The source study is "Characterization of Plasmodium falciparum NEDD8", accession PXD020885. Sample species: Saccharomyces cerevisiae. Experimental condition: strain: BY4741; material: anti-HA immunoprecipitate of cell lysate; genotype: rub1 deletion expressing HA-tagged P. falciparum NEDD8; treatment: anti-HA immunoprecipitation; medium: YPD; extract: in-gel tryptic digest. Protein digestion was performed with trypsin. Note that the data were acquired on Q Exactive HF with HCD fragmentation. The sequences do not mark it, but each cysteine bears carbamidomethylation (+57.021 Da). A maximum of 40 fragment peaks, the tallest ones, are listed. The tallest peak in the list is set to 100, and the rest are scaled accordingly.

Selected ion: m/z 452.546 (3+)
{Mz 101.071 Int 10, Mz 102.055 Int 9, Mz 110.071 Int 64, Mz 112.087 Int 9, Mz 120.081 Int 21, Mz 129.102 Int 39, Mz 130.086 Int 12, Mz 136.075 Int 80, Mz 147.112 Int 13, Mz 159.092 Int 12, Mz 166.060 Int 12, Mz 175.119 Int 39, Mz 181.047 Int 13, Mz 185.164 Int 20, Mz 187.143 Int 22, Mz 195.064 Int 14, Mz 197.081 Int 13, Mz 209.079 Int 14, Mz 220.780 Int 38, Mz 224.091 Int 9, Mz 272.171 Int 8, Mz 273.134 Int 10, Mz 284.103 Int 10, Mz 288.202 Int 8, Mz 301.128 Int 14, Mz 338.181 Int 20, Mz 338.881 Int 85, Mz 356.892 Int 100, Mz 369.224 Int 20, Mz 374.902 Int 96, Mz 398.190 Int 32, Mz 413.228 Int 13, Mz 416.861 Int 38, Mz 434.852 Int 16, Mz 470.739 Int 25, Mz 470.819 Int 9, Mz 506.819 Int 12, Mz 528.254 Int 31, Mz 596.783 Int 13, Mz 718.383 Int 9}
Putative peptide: YHDDRNWPPR [99%]
Theoretical neutral mass: 1354.6167 Da | Share of listed intensity explained: 36% | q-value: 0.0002 | Observed mass: 1354.616 Da | Order not fixed by the main ion series: R5-W7
Fragment matches:
mz,ion
175.119,y1
272.171,y2
369.224,y3
413.228,y6 2+
470.739,y7 2+
528.254,y8 2+
596.783,y9 2+
398.190,y9 3+
301.128,b2
273.134,a2
110.071,imm. H
112.087,imm. R-NH3
136.075,imm. Y
159.092,imm. W